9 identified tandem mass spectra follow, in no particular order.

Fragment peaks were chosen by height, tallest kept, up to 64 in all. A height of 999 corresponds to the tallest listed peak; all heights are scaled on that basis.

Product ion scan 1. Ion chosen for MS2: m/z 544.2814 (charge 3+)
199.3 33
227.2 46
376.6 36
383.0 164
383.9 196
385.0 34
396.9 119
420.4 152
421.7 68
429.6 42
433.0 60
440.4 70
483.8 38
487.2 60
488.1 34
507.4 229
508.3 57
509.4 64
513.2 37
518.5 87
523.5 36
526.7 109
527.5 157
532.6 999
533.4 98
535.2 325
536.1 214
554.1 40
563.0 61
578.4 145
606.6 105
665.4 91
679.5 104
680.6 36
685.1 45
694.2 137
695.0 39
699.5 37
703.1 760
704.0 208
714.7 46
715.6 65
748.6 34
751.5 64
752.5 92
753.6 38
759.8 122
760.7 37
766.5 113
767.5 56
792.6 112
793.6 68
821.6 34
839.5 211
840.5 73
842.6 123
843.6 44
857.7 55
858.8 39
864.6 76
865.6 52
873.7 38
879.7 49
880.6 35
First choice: LLDSHLISSSASGESK
Reliability: 99%
Precursor error: +0.9 ppm; Observed mass: 1629.822 Da
Peak labels:
199.3  a2+
227.2  b2+
396.9  b7++
420.4  y4+ or y9++
440.4  b8++
507.4  y5+
508.3  y5+ M+1
518.5  b10-H2O++
527.5  b10++
563.0  b11++
578.4  y6+
606.6  b12++
665.4  y7+
679.5  b6+
680.6  b6+ M+1
694.2  y14-H2O++
699.5  b14++
703.1  y14++
752.5  y8+
753.6  y8+ M+1
759.8  y15++
792.6  b7+
793.6  b7+ M+1
839.5  y9+
840.5  y9+ M+1
879.7  b8+
880.6  b8+ M+1

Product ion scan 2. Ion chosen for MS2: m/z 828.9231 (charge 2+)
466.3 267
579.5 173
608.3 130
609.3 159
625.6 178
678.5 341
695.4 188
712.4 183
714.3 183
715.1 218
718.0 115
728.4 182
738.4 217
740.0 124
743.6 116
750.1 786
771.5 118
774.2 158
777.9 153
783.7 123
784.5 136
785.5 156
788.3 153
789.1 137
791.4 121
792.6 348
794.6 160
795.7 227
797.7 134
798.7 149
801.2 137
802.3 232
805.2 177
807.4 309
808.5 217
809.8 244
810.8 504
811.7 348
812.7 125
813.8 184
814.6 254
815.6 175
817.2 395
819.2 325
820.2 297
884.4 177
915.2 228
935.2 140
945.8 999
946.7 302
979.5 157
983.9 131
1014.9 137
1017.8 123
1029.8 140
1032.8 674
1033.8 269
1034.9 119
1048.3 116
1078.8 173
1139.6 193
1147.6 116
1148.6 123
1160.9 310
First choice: FGEYQSPGIVIYAGR
Reliability: 99%
Precursor error: +0.5 ppm; Observed mass: 1655.832 Da
Peak labels:
466.3  y4+
579.5  y5+
625.6  b5+
678.5  y6+
695.4  b6-NH3+
712.4  b6+
945.8  y9+
946.7  y9+ M+1
979.5  b9+
1032.8  y10+
1033.8  y10+ M+1
1078.8  b10+
1160.9  y11+

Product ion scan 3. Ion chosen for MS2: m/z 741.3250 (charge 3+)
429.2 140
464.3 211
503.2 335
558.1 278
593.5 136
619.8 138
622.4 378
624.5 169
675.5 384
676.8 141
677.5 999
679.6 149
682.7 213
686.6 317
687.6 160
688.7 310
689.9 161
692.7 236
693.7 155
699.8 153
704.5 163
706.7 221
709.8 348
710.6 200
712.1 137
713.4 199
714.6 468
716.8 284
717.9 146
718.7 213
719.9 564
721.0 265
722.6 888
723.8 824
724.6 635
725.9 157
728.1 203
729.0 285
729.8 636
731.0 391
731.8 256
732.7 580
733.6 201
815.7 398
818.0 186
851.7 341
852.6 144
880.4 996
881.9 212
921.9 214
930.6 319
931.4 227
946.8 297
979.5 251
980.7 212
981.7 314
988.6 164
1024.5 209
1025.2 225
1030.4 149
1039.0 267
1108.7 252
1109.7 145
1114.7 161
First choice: RIPEEDSSAEEQEEETTDK
Reliability: 90%
Precursor error: +1.2 ppm; Observed mass: 2220.953 Da
Peak labels:
464.3  y4+
558.1  b10++
622.4  b11++
686.6  b12++
722.6  y6+
815.7  b14++
930.6  b16++
979.5  y8+
1114.7  b10+

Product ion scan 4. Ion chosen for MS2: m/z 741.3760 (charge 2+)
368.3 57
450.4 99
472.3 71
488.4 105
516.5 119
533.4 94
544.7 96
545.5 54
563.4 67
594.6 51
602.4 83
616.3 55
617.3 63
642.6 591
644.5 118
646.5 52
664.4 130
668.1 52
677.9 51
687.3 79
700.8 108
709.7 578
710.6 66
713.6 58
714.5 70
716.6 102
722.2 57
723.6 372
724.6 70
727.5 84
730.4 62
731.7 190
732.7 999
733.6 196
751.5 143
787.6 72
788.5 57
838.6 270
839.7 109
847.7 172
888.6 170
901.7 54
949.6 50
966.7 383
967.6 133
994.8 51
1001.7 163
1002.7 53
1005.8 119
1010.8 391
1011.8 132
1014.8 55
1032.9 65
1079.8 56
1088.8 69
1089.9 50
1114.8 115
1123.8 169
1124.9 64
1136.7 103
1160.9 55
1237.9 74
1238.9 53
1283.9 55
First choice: M[+15.9949]PNIYNSLTVTGR
Reliability: 99%
Precursor error: +2.0 ppm; Observed mass: 1480.737 Da
Peak labels:
472.3  b4+
516.5  y5-NH3+
533.4  y5+
617.3  b5-H2O+
646.5  y6+
668.1  y12++
716.6  y7-NH3+
732.7  p-H2O++
847.7  y8+
949.6  b8+
1010.8  y9+
1011.8  y9+ M+1
1123.8  y10+
1124.9  y10+ M+1
1237.9  y11+
1238.9  y11+ M+1

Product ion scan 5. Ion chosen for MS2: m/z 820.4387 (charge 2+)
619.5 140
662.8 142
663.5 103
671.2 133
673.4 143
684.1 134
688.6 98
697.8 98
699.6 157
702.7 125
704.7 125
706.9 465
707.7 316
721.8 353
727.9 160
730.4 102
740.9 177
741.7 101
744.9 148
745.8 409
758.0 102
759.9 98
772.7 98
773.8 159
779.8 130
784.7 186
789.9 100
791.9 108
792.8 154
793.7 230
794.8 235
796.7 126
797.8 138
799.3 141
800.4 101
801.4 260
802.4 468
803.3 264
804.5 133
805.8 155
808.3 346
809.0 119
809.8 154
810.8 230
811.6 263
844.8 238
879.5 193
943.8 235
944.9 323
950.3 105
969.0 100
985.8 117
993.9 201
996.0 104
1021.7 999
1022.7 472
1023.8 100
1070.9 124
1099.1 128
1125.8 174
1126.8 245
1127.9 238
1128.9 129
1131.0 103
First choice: NAGPEDLVATEALLAR
Reliability: 90%
Precursor error: +3.1 ppm; Observed mass: 1638.863 Da
Peak labels:
811.6  p-H2O++

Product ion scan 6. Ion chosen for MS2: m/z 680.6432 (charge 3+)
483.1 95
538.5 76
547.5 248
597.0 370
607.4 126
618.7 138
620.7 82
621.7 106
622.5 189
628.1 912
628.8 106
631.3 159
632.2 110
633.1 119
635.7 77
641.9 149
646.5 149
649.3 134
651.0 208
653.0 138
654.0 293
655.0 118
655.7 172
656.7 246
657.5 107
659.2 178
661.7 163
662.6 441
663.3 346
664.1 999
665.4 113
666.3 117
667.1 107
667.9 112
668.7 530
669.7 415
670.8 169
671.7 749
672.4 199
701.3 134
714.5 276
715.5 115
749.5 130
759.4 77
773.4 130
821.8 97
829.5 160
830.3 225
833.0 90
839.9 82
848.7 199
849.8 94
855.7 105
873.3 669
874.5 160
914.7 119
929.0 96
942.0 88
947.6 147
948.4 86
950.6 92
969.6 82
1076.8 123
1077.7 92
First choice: ASHSSEDIHEVVEDEQTK
Reliability: 99%
Precursor error: -0.1 ppm; Observed mass: 2038.908 Da
Peak labels:
547.5  b10++
597.0  b11++
607.4  y10++
628.1  y16+++
646.5  b12++
664.1  y11++
749.5  y6+
759.4  b14-H2O++
829.5  y14++
833.0  b15++
873.3  y15++
947.6  b17++ or y8+

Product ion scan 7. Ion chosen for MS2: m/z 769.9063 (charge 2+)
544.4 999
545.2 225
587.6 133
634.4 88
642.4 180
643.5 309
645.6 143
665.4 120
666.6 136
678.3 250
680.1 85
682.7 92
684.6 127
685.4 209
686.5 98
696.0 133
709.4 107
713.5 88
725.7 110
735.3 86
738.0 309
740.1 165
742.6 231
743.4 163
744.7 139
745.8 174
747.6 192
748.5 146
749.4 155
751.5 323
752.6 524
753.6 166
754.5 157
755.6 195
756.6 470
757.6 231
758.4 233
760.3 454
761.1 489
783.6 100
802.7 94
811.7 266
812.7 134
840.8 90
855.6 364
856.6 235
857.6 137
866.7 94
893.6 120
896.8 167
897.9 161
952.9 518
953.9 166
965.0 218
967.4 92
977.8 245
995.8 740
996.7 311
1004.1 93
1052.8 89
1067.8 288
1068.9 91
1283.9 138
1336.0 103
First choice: ALASEDPVLVGPGEGK
Reliability: 99%
Precursor error: -0.5 ppm; Observed mass: 1537.798 Da
Peak labels:
544.4  y6+
545.2  y6+ M+1
643.5  y7+
756.6  y8+
757.6  y8+ M+1
761.1  p-H2O++
783.6  b8+
855.6  y9+
856.6  y9+ M+1
952.9  y10+
953.9  y10+ M+1
995.8  b10+
996.7  b10+ M+1
1052.8  b11+
1067.8  y11+
1068.9  y11+ M+1
1283.9  y13+

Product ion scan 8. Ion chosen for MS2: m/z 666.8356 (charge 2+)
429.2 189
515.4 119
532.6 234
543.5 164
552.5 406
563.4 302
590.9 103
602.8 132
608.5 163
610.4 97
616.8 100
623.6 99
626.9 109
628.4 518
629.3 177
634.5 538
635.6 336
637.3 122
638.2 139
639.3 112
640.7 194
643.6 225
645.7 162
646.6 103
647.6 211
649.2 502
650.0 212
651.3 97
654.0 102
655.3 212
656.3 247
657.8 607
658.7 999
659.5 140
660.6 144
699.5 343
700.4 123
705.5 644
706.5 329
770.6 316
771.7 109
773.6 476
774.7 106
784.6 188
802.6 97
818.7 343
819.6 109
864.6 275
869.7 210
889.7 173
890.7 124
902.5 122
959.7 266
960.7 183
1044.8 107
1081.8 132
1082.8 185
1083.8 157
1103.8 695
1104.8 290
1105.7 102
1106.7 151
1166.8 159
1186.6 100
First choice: GAVSEAIAADTAEK
Reliability: 99%
Precursor error: -0.2 ppm; Observed mass: 1331.657 Da
Peak labels:
515.4  b6+
563.4  y5+
610.4  b7-H2O+
628.4  b7+
629.3  b7+ M+1
634.5  y6+
657.8  p-H2O++
699.5  b8+
700.4  b8+ M+1
705.5  y7+
706.5  y7+ M+1
770.6  b9+
771.7  b9+ M+1
818.7  y8+
819.6  y8+ M+1
889.7  y9+
890.7  y9+ M+1
1105.7  y11+
1186.6  b13+

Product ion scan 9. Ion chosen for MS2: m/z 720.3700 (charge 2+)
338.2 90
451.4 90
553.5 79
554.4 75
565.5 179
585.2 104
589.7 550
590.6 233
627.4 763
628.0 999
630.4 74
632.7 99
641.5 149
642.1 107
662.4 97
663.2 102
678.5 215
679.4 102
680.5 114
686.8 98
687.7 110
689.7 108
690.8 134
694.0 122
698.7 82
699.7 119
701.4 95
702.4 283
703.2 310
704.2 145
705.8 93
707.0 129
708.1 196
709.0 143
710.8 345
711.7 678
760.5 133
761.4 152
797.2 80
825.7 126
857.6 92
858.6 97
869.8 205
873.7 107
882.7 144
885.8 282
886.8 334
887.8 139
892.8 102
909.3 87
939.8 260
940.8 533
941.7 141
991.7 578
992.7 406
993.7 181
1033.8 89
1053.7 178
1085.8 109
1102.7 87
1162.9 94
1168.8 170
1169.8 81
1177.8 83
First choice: SALDNGGFLNLYR
Reliability: 99%
Precursor error: +3.4 ppm; Observed mass: 1438.725 Da
Peak labels:
338.2  y2+
451.4  y3+
565.5  y4+
585.2  y10++
641.5  y11++
678.5  y5+
679.4  y5+ M+1
711.7  p-H2O++
825.7  y6+
857.6  b9-H2O+
858.6  b9-NH3+
882.7  y7+
1053.7  y9+
1085.8  b11-NH3+
1102.7  b11+
1168.8  y10+
1169.8  y10+ M+1

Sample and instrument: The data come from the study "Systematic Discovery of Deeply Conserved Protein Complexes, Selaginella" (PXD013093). Sampled organism(s): Selaginella moellendorffii. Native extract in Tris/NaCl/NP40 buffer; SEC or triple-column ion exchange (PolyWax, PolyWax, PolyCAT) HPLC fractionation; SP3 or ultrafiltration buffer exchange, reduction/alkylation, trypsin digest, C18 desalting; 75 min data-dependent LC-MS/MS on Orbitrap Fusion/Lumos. Digest: trypsin. Note that the instrument was Orbitrap Fusion Lumos. The fragment scans are low resolution (about ±0.5 m/z).